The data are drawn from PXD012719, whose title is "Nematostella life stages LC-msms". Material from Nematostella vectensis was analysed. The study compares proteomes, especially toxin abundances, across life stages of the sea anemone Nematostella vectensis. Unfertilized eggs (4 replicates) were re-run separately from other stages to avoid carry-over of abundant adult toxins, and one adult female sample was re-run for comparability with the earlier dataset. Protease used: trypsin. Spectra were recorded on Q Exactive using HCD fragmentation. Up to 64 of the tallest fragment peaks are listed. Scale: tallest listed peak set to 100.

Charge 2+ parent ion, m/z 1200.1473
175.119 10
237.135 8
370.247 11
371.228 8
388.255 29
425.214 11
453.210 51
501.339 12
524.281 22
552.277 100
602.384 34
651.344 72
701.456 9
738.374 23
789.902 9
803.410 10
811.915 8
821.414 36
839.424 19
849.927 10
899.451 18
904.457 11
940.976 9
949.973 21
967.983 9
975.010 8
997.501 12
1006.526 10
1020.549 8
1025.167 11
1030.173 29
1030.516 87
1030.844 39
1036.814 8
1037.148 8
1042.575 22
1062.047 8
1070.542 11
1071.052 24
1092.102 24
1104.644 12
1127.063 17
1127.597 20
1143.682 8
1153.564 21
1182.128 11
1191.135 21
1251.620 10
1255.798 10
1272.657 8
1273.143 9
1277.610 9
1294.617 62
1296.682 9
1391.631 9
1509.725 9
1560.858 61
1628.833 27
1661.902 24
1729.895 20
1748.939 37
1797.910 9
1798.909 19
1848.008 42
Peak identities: y_3 at 388.255 | y_4 at 501.339 | y_5 at 602.384 | y_6 at 701.456 | y_14 at 1560.858 | y_15 at 1661.902 | y_16 at 1748.939 | y_17 at 1848.008 | y_19++ at 1042.575 | y_20++ at 1092.102 | b_4 at 453.210 | b_5 at 552.277 | b_6 at 651.344 | b_7 at 738.374 | b_8 at 839.424 | b_16++ at 849.927 | b_17 at 1797.910 | b_17++ at 899.451 | b_18++ at 949.973 | b_19++ at 1006.526 | b_20++ at 1070.542 | y_3-H2O at 370.247 | y_3-NH3 at 371.228 | b_8-H2O at 821.414 | b_18-H2O++ at 940.976 | b_19-H2O++ at 997.501 | b_20-NH3++ at 1062.047 | a_4 at 425.214 | a_5 at 524.281 | parent-H2O++ at 1191.135 | int(VH) at 237.135 | b_20++ iso1 at 1071.052
Putative peptide: SEVHVVSTPTKDAAEFVTIQLK (firm)
Chemical formula: C107H175N27O35 | Monoisotopic mass: 2398.2744 Da | Precursor error: +2.4 ppm | Backbone bonds with an ion: 12 of 21 | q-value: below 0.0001 | Protein: Vitellogenin (NEMVEDRAFT_v1g205229, A7S177) | Protein positions: 1104-1125 | Organism: Nematostella vectensis | Measured neutral mass: 2398.280 Da